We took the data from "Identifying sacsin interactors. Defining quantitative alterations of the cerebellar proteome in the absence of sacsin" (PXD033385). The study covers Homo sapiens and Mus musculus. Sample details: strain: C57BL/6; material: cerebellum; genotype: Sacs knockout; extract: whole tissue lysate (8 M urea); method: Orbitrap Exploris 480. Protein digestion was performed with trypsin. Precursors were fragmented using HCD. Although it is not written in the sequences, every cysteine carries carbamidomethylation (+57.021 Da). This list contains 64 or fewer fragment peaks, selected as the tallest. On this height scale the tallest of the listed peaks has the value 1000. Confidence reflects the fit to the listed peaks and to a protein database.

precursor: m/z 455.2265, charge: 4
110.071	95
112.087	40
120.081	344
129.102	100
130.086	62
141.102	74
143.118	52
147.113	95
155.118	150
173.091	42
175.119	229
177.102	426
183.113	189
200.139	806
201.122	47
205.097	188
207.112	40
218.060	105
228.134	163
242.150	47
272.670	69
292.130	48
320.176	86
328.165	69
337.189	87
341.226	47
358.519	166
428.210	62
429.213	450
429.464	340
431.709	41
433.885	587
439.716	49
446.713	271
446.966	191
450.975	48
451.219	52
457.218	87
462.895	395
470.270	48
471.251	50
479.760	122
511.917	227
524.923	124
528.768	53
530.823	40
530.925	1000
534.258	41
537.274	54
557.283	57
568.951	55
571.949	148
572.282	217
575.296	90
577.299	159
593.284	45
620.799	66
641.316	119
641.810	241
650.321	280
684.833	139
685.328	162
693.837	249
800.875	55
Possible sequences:
1) NLGFSPEDREENVRR: 99%
Molecular formula: C75H120N26O27; Mass error: -2.6 ppm; Intensity explained: 62%; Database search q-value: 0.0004
Fragment matches: 530.925 = y13^3+; 200.139 = a2; 433.885 = y10^3+; 177.102 = internal GF-CO; 462.895 = y11^3+; 120.081 = imm(F); 650.321 = y10^2+; 693.837 = y11^2+; 641.810 = y10-NH3^2+; 175.119 = y1; 511.917 = y12^3+; 205.097 = internal GF; 358.519 = y8^3+; 228.134 = b2; 685.328 = y11-NH3^2+; 684.833 = y11-H2O^2+; 479.760 = y7^2+; 641.316 = y10-H2O^2+; 337.189 = y5^2+; 320.176 = y7^3+; 272.670 = y4^2+; 537.274 = y8^2+; 528.768 = y8-NH3^2+; 471.251 = y7-NH3^2+; 292.130 = internal GFS; 450.975 = precursor-NH3^4+; 593.284 = y9-NH3^2+; 112.087 = imm(R-NH3)